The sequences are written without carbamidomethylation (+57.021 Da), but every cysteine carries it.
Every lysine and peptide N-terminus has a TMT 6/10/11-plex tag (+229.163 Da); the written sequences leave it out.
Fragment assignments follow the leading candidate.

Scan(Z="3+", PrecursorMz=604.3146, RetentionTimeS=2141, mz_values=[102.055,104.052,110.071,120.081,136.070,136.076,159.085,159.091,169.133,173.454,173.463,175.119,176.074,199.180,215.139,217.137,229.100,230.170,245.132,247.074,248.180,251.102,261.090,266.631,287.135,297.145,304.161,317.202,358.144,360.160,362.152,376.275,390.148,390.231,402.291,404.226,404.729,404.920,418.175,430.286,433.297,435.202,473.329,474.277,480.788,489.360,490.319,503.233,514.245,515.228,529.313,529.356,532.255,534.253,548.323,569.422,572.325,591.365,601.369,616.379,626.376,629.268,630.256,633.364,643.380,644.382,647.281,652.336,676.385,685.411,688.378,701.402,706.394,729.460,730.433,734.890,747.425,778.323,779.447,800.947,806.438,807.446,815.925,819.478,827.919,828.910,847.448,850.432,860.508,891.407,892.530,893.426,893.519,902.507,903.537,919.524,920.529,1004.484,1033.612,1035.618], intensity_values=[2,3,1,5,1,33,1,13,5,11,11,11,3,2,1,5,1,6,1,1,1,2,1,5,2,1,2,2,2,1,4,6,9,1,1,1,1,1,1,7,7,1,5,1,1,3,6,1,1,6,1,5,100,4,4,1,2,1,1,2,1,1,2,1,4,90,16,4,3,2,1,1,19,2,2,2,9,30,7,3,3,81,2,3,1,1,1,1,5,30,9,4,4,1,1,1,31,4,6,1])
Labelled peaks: 175.119 [y1 +R] | 304.161 [y2 +E] | 435.202 [y3 +M] | 532.255 [y4 +P] | 266.631 [y4^2+] | 647.281 [y5 +D] | 778.323 [y6 +M] | 891.407 [y7 +L] | 1004.484 [y8 +I] | 317.202 [b1 +S] | 430.286 [b2 +I] | 529.356 [b3 +V] | 644.382 [b4 +D] | 807.446 [b5 +Y] | 920.529 [b6 +I] | 1033.612 [b7 +L] | 287.135 [y2-NH3] | 418.175 [y3-NH3] | 514.245 [y4-H2O] | 515.228 [y4-NH3] | 629.268 [y5-H2O] | 630.256 [y5-NH3] | 626.376 [b4-H2O] | 402.291 [a2] | 779.447 [a5] | 892.530 [a6] | 217.137 [int. LM-CO] | 229.100 [int. PM] | 245.132 [int. LM] | 247.074 [int. MD] | 261.090 [int. ME] | 358.144 [int. PME] | 360.160 [int. LMD] | 102.055 [imm. E] | 104.052 [imm. M] | 136.076 [imm. Y] | 230.170 [cleaved tag]
Leading candidate: SIVDYILMDPMER 99%
PTMs: only the fixed ones; Elemental formula: C77[13C]4H132N17[15N]O24S2; Monoisotopic mass: 1809.9208 Da; Protein: Dynein axonemal heavy chain 3 (DNAH3, Q8TD57); Stretches of unproven order: none

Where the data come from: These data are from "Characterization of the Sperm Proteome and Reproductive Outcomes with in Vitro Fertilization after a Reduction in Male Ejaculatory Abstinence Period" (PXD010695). Organism of origin: Homo sapiens. Sample details: material: sperm from semen; clinical group: normal. Proteins were proteolysed with trypsin. Setup: Orbitrap Fusion, HCD.